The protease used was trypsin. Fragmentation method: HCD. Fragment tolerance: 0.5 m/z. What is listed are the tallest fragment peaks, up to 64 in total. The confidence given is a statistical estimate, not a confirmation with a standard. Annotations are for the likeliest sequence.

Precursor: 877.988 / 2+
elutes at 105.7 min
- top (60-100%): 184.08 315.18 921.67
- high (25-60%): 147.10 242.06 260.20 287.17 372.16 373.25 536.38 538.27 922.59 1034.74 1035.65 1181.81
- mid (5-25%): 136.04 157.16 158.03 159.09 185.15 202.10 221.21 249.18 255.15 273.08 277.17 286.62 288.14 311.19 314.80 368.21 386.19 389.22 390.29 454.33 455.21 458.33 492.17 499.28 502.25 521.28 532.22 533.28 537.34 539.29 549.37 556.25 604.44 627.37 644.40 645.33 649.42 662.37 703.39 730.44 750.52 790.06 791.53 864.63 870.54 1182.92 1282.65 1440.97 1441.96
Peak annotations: {"147.10": "y1", "260.20": "y2", "536.38": "y4", "649.42": "y5", "750.52": "y6", "864.63": "y7", "921.67": "y8", "1034.74": "y9", "1181.81": "y10", "1282.65": "y11", "1440.97": "y13", "202.10": "b2", "315.18": "b3", "372.16": "b4", "184.08": "b2-H2O", "455.21": "b5-H2O", "556.25": "b6-H2O", "703.39": "b7-H2O", "287.17": "a3", "136.04": "imm Y", "537.34": "y4 M+1", "922.59": "y8 M+1", "1182.92": "y10 M+1", "1441.96": "y13 M+1"}
Interpretation: [Carbamyl]-SAIGTTFLGNTIYLLK
Certainty: high, 90%
Runners-up: none
Share of listed intensity explained: 56%
Cleavages seen: 13 of 15
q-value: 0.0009